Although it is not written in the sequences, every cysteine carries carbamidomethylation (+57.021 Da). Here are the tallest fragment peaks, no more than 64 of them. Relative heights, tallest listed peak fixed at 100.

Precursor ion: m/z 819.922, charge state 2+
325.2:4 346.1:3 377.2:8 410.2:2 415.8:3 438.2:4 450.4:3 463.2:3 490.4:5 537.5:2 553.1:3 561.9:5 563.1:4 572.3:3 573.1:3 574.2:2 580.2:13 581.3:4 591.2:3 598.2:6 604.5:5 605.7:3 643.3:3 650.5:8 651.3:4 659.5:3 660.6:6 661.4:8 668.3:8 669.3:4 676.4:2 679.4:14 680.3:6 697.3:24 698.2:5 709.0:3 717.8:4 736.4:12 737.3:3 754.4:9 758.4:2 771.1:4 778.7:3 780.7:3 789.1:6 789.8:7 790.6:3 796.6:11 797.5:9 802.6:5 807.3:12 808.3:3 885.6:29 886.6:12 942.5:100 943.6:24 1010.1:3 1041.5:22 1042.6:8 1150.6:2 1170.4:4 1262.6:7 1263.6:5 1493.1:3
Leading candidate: SFSFEVGAPLNITEK
Estimated confidence: firm
PTMs: none
Chemical formula: C75H115N17O24
Calculated mass: 1637.8301 Da
Share of listed intensity explained: 71%
Observed mass: 1637.829 Da
Stretches of unproven order: S1-S3, F4-E5, A8-L10, T13-K15
Identified fragments: y3 at 377.2; y4 at 490.4; b5-H2O at 580.2; b5-H2O isotope at 581.3; b5 at 598.2; y5 at 604.5; y12-H2O 2+ at 650.5; y12 2+ at 659.5; b6-H2O at 679.4; b6-H2O isotope at 680.3; b6 at 697.3; b6 isotope at 698.2; b7-H2O at 736.4; b7-H2O isotope at 737.3; b7 at 754.4; y7-H2O at 796.6; b8-H2O at 807.3; b8-H2O isotope at 808.3; y8 at 885.6; y8 isotope at 886.6; y9 at 942.5; y9 isotope at 943.6; y10 at 1041.5; y10 isotope at 1042.6; b12 at 1262.6; b12 isotope at 1263.6

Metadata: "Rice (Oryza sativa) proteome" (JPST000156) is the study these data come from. The biological source of the sample is Oryza sativa. The sample: material: undifferentiated cultured cells; extract: tryptic digest. Protease for the digest: trypsin. Spectra from LTQ Orbitrap. Fragments were measured at unit resolution, so match them within 0.5 m/z.